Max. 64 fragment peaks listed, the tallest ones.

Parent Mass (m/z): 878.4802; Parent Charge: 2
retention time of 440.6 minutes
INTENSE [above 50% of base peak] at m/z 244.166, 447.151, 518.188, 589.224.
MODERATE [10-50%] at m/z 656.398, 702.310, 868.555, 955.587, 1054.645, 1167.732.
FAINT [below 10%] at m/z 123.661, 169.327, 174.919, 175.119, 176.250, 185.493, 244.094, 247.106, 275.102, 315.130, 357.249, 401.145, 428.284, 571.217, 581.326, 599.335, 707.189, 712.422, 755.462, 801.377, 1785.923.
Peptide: [-17.0265]-QYGDAALVSLVLDALPK (near certain, 99%)
PTMs: cyclisation to pyroglutamate on the N-terminus
Chemical formula: C81H130N18O25
Precursor error: +0.2 ppm
Explained intensity: 90%
Bonds covered: 12 of 16
Stretches of unproven order: Q1-Y2, G3-D4, L12-D13, P16-K17
Peak annotations:
| m/z | ion |
|---|---|
| 244.094 | internal GDA |
| 244.166 | y2 |
| 247.106 | a2 |
| 275.102 | b2 |
| 315.130 | internal GDAA |
| 357.249 | y3 |
| 428.284 | y4 |
| 447.151 | b4 |
| 518.188 | b5 |
| 571.217 | b6-H2O |
| 589.224 | b6 |
| 656.398 | y6 |
| 702.310 | b7 |
| 755.462 | y7 |
| 801.377 | b8 |
| 868.555 | y8 |
| 955.587 | y9 |
| 1054.645 | y10 |
| 1167.732 | y11 |

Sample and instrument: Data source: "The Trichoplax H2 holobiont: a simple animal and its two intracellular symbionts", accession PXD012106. Sampled organism(s): Trichoplax sp. H2. Sample details: material: whole animals. Digestion was done with trypsin. Instrument used: Q Exactive. Fragmentation used: HCD.